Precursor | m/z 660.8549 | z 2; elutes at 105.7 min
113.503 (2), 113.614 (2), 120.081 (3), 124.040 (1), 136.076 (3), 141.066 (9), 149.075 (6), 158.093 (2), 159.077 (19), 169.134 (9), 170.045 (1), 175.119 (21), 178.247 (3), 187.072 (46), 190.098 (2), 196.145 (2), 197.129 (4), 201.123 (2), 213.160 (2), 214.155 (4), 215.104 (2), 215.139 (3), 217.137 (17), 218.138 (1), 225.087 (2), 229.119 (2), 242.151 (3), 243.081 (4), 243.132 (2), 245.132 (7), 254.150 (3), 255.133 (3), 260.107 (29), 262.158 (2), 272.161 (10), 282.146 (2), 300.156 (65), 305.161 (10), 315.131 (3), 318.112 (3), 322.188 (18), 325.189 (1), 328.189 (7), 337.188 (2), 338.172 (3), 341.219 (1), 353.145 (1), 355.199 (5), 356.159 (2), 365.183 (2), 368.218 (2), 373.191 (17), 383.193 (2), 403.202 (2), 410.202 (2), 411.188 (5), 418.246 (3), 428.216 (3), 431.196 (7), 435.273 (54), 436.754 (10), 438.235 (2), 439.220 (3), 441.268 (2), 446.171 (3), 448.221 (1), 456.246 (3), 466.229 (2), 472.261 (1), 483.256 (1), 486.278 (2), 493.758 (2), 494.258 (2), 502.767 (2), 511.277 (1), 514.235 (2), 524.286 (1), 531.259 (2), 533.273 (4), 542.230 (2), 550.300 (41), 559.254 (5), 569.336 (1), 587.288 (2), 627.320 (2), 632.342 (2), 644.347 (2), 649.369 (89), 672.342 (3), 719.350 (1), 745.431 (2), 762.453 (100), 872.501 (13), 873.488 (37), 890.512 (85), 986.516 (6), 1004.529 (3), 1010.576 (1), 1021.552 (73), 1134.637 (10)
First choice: GEIMQIVDIFR
Posterior probability: 99%
Molecular formula: C59H97N15O17S; Monoisotopic mass: 1319.6908 Da; Error: +3.4 ppm; Intensity explained: 87%; Cleavages seen: 10 of 10; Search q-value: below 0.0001; Precursor neutral mass: 1319.695 Da
Peak annotations: [(120.081, "imm(F)"), (158.093, "y1-NH3"), (159.077, "a2"), (175.119, "y1"), (187.072, "b2"), (201.123, "internal DI-CO"), (213.160, "internal IV"), (214.155, "internal QI-CO"), (215.104, "internal VD"), (215.139, "internal EI-CO"), (217.137, "internal IM-CO"), (218.138, "internal IM-CO isotope"), (229.119, "internal DI"), (242.151, "internal QI"), (243.132, "internal EI"), (245.132, "internal IM"), (260.107, "internal MQ"), (272.161, "a3"), (282.146, "b3-H2O"), (300.156, "b3"), (305.161, "y2-NH3"), (322.188, "y2"), (325.189, "y5^2"), (328.189, "internal IVD"), (341.219, "internal QIV"), (373.191, "internal IMQ"), (403.202, "a4"), (418.246, "y3-NH3"), (431.196, "b4"), (435.273, "y3"), (436.754, "y7-H2O^2"), (456.246, "internal QIVD"), (472.261, "internal MQIV"), (486.278, "internal IMQI"), (502.767, "y8-NH3^2"), (511.277, "y8^2"), (531.259, "a5"), (533.273, "y4-NH3"), (542.230, "b5-NH3"), (550.300, "y4"), (559.254, "b5"), (632.342, "y10^2"), (644.347, "a6"), (649.369, "y5"), (672.342, "b6"), (745.431, "y6-NH3"), (762.453, "y6"), (872.501, "y7-H2O"), (873.488, "y7-NH3"), (890.512, "y7"), (1004.529, "y8-NH3"), (1021.552, "y8"), (1134.637, "y9")]

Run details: The sample originates from Moorella thermoacetica ATCC 39073. Protease used: trypsin. Tandem mass spectra were obtained on Orbitrap Fusion Lumos by means of HCD fragmentation.